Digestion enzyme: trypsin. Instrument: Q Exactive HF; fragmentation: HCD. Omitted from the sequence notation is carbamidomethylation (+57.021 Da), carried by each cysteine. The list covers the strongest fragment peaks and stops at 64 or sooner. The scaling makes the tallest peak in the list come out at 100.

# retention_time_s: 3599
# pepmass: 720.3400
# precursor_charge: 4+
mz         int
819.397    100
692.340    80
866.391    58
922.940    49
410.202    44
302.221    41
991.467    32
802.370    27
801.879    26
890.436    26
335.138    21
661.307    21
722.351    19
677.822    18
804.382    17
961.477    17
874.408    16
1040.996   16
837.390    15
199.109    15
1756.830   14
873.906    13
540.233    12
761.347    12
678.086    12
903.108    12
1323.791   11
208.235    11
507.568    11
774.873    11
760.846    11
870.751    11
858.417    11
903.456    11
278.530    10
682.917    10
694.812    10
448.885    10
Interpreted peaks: int(PT) (199.109), y9++ (410.202), y21+++ (661.307), y8 (722.351), y9-NH3 (802.370), y9 (819.397), b17++ (858.417), y19++ (866.391), y27+++ (870.751), y10 (890.436), y28+++ (903.108), y20++ (922.940), y11 (961.477), y21++ (991.467), y22++ (1040.996)
Best match: GNPTVEAEVHLEGGFVGMAAAPSGASTGSR + a sodium ion in place of a proton (+21.982 Da) (site open) (0.40); else another sequence or form (0.60)
Observed mass: 2877.331 Da